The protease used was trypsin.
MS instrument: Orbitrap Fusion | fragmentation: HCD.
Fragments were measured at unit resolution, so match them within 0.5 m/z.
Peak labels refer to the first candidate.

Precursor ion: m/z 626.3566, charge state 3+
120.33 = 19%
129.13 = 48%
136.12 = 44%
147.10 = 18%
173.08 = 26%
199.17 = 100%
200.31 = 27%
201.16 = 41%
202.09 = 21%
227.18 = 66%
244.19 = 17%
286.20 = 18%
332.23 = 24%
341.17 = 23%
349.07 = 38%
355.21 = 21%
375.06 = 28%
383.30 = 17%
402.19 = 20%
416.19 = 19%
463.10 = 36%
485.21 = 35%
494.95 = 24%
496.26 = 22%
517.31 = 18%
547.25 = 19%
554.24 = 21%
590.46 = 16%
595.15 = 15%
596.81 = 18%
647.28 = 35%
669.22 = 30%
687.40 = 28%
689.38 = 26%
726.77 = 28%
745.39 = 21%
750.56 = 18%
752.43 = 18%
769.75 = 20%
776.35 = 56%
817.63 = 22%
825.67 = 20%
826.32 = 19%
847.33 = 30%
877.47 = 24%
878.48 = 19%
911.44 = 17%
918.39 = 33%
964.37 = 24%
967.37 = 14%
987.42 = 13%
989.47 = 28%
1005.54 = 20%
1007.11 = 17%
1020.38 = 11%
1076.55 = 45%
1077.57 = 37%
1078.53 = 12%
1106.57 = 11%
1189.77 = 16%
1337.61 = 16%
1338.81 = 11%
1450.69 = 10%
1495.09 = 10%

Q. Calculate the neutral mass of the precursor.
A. The neutral mass is 1876.048 Da, from (m/z − 1.00728) × 3.

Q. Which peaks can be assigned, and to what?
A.
129.13 → y1-H2O
147.10 → y1
199.17 → a2
227.18 → b2
332.23 → y3
463.10 → y4
595.15 → y11^2+
647.28 → y6
669.22 → y12^2+
769.75 → y14^2+
776.35 → y7
826.32 → y15^2+
877.47 → y8
1005.54 → y9
1076.55 → y10
1077.57 → y10 isotope
1189.77 → y11
1450.69 → y13

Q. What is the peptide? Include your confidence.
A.
1) ILLSNFLAQTEALMKGK (confident, 99%)

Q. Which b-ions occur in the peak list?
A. b2.